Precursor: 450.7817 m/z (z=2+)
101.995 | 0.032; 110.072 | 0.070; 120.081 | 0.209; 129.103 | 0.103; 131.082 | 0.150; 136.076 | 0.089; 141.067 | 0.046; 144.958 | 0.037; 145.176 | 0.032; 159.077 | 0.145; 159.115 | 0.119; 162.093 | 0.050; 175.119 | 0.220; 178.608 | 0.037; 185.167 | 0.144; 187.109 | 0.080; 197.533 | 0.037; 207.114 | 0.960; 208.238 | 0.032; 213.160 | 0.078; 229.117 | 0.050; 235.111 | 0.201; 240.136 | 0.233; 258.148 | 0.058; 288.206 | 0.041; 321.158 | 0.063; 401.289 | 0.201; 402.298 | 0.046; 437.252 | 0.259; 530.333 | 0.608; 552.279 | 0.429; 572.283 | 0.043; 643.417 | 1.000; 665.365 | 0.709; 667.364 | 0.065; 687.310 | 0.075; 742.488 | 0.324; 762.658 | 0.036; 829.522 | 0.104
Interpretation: ASVLEIIR
Confidence in the match: very strong
Runners-up: none in contention
Mods: none
Calculated mass: 899.5440 Da
Error: +5.4 ppm
Protein: Cobalamin (Vitamin B12)-binding domain protein (DEACI_2404, A0A8S0XBX1)
Ions assigned: 131.08: a2+; 141.07: b2-H2O+; 159.08: b2+; 159.12: int SV-CO; 175.12: y1+; 185.17: int VL-CO; 187.11: int SV; 213.16: int VL; 240.14: b3-H2O+; 258.15: b3+; 288.21: y2+; 401.29: y3+; 530.33: y4+; 643.42: y5+; 742.49: y6+; 829.52: y7+

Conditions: Origin (species): Acididesulfobacillus acetoxydans. Conditions of this sample: strain: DSM 29876; material: cells; medium: anoxic basal medium with glycerol and yeast extract; time: mid-exponential phase; treatment: nitrate as electron acceptor (20 mM nitrate). The proteins were cleaved with trypsin. Spectra from Orbitrap Exploris 480, fragmentation method HCD.